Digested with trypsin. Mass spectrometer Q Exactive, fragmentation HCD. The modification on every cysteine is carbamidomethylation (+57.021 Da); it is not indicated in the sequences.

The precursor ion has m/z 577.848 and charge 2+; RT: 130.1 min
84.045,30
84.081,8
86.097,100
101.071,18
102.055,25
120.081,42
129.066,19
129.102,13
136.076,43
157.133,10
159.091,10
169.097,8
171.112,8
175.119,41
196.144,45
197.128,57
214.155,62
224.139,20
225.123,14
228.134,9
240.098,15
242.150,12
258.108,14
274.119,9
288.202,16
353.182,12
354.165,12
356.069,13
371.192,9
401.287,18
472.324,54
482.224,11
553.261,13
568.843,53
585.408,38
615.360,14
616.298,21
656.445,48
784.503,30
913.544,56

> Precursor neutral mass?
Applying (m/z − 1.00728) × 2 yields 1153.681 Da.

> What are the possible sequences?
1. QIEQAIALIR (0.99)

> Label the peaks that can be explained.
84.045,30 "E-H2O immonium"
84.081,8 "?"
86.097,100 "L/I immonium"
101.071,18 "a(1)"
102.055,25 "E immonium"
120.081,42 "?"
129.066,19 "?"
129.102,13 "?"
136.076,43 "?"
157.133,10 "?"
159.091,10 "?"
169.097,8 "?"
171.112,8 "?"
175.119,41 "y(1)"
196.144,45 "?"
197.128,57 "?"
214.155,62 "a(2)"
224.139,20 "b(2)-H2O"
225.123,14 "b(2)-NH3"
228.134,9 "?"
240.098,15 "int(EQ-H2O)"
242.150,12 "b(2)"
258.108,14 "int(EQ)"
274.119,9 "?"
288.202,16 "y(2)"
353.182,12 "b(3)-H2O"
354.165,12 "b(3)-NH3"
356.069,13 "?"
371.192,9 "b(3)"
401.287,18 "y(3)"
472.324,54 "y(4)"
482.224,11 "b(4)-NH3"
553.261,13 "b(5)-NH3"
568.843,53 "precursor-H2O^2"
585.408,38 "y(5)"
615.360,14 "?"
616.298,21 "?"
656.445,48 "y(6)"
784.503,30 "y(7)"
913.544,56 "y(8)"

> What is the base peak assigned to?
m/z 86.097 represents L/I immonium, namely the immonium ion of leucine or isoleucine.

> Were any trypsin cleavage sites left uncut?
None present.

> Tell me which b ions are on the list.
b2 and b3.